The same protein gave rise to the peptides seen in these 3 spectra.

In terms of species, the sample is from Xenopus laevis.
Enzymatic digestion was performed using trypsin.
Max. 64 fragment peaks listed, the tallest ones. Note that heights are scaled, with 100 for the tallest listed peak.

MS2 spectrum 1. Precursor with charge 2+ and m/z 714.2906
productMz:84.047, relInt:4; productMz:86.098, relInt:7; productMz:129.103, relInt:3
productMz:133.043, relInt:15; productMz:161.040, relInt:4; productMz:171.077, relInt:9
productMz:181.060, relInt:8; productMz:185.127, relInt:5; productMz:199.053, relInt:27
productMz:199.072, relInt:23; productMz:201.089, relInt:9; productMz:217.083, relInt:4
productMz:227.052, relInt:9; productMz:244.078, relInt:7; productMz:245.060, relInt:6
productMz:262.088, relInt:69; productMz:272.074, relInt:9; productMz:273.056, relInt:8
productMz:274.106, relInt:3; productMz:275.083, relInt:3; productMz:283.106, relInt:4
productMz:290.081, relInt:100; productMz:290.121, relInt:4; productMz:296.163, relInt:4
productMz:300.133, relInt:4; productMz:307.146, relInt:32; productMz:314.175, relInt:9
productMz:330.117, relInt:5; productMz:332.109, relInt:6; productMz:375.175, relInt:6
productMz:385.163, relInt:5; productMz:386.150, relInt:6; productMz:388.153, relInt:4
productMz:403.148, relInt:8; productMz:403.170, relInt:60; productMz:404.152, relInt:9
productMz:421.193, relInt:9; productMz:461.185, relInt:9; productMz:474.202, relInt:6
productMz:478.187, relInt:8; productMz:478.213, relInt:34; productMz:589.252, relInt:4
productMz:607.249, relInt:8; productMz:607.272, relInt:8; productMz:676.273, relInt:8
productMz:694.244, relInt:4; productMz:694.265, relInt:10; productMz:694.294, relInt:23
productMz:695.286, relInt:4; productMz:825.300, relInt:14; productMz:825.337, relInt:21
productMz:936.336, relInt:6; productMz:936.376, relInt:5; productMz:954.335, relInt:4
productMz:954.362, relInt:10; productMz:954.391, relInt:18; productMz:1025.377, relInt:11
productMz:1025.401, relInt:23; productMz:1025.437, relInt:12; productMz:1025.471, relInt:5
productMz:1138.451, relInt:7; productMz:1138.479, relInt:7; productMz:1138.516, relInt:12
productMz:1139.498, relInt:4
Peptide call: C(cam)ELAEMSEGNC(cam)K 99%
Assigned peaks: 307.15 is y2 +C(cam)K, 421.19 is y3 +N, 478.21 is y4 +G, 607.25 is y5 +E, 694.29 is y6 +S, 825.34 is y7 +M, 954.36 is y8 +E, 1025.40 is y9 +A, 1138.48 is y10 +L, 290.08 is b2 +C(cam)E, 403.17 is b3 +L, 474.20 is b4 +A, 129.10 is y1-H2O, 290.12 is y2-NH3, 404.15 is y3-NH3, 461.19 is y4-NH3, 589.25 is y5-H2O, 676.27 is y6-H2O, 936.34 is y8-H2O, 272.07 is b2-H2O, 385.16 is b3-H2O, 133.04 is a1, 262.09 is a2, 375.18 is a3, 185.13 is int LA, 199.07 is int SE-H2O, 201.09 is int AE, 217.08 is int SE, 274.11 is int SEG, 275.08 is int NC(cam), 296.16 is int ELA-H2O, 314.18 is int ELA, 332.11 is int GNC(cam), 388.15 is int SEGN, 84.05 is immonium E-H2O, 86.10 is immonium L/I, 695.29 is y6 isotope, 1139.50 is y10 isotope

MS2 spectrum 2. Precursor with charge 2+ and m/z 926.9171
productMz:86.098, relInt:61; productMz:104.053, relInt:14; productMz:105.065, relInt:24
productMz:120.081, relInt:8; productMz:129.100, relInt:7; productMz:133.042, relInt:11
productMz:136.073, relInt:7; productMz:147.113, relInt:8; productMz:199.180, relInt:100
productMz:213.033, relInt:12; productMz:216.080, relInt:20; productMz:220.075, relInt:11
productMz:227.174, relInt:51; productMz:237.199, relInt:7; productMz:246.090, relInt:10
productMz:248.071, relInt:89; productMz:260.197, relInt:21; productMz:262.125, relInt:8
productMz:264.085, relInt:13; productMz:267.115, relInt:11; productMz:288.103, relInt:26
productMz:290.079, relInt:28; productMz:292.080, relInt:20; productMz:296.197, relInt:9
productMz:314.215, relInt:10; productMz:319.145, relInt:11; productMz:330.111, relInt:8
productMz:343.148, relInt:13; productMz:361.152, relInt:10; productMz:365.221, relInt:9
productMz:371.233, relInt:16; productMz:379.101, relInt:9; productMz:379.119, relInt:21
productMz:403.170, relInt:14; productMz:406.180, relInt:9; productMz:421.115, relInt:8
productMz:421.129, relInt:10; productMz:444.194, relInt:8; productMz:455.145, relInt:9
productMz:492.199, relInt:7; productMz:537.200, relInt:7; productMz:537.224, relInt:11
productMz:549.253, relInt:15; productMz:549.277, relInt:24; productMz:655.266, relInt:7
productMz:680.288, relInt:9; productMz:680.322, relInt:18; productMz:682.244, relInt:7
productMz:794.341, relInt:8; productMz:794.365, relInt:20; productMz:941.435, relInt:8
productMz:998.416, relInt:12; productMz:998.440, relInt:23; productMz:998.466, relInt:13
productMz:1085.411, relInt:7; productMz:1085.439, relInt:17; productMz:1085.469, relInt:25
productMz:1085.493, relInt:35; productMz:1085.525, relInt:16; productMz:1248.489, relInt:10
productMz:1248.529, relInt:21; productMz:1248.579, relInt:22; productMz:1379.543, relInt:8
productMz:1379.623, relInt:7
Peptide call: LISC(cam)MYSGFNMC(cam)ELK 99%
Assigned peaks: 147.11 is y1 +K, 260.20 is y2 +L, 549.28 is y4 +C(cam)E, 680.32 is y5 +M, 794.37 is y6 +N, 941.44 is y7 +F, 998.44 is y8 +G, 1085.47 is y9 +S, 1248.53 is y10 +Y, 1379.54 is y11 +M, 227.17 is b2 +LI, 314.22 is b3 +S, 129.10 is y1-H2O, 371.23 is y3-H2O, 296.20 is b3-H2O, 199.18 is a2, 220.08 is int SC(cam)-CO, 246.09 is int NM, 248.07 is int SC(cam), 264.09 is int C(cam)M-CO, 290.08 is int C(cam)E, 292.08 is int C(cam)M, 319.15 is int GFN, 343.15 is int ISC(cam)-H2O, 361.15 is int ISC(cam), 403.17 is int C(cam)EL, 406.18 is int SGFN, 421.13 is int MC(cam)E, 455.15 is int C(cam)MY, 492.20 is int ISC(cam)M, 86.10 is immonium L/I, 104.05 is immonium M, 120.08 is immonium F, 133.04 is immonium C(cam)

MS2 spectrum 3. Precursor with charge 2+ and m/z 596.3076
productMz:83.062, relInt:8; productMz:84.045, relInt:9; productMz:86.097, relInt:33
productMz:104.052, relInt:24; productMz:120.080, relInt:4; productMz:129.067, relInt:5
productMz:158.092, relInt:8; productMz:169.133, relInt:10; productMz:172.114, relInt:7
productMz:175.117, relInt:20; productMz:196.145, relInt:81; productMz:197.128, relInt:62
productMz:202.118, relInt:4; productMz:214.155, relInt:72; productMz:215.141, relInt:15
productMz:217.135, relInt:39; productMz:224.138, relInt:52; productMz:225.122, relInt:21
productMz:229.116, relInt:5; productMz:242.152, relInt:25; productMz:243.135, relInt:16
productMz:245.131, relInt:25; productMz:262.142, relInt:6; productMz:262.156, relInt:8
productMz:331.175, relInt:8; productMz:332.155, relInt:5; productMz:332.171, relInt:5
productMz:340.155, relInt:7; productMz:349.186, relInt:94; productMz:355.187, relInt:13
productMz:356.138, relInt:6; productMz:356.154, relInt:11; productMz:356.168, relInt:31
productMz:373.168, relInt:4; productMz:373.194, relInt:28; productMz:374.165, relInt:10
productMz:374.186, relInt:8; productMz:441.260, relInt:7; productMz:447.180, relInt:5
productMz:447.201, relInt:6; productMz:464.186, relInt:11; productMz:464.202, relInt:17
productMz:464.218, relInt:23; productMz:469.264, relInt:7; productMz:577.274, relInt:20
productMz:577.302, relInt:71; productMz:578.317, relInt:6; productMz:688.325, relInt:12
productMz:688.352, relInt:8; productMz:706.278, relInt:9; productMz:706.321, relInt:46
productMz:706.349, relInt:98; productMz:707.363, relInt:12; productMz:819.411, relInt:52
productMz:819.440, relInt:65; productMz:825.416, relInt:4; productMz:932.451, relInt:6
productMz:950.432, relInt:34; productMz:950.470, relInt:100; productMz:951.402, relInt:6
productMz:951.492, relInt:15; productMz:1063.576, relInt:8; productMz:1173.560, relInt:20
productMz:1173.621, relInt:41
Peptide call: QLMIELDSSR 99%
Assigned peaks: 175.12 is y1 +R, 262.16 is y2 +S, 349.19 is y3 +S, 464.22 is y4 +D, 577.30 is y5 +L, 706.35 is y6 +E, 819.41 is y7 +I, 950.47 is y8 +M, 1063.58 is y9 +L, 242.15 is b2 +QL, 373.19 is b3 +M, 158.09 is y1-NH3, 245.13 is y2-NH3, 331.18 is y3-H2O, 332.16 is y3-NH3, 447.18 is y4-NH3, 688.33 is y6-H2O, 932.45 is y8-H2O, 224.14 is b2-H2O, 225.12 is b2-NH3, 355.19 is b3-H2O, 356.17 is b3-NH3, 469.26 is b4-NH3, 825.42 is b7-H2O, 214.16 is a2, 215.14 is int IE-CO, 243.14 is int IE, 84.05 is immonium E-H2O, 86.10 is immonium L/I, 104.05 is immonium M, 707.36 is y6 isotope

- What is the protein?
  Kunitz-type serine protease inhibitor isoform X1 (spint2.L, A0A1L8F8R8).

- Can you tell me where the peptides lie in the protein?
  QLMIELDSSR (44-53), CELAEMSEGNCK (71-82), LISCMYSGFNMCELK (83-97).

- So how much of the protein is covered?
  Coverage by residue: 37 of 394 (9%).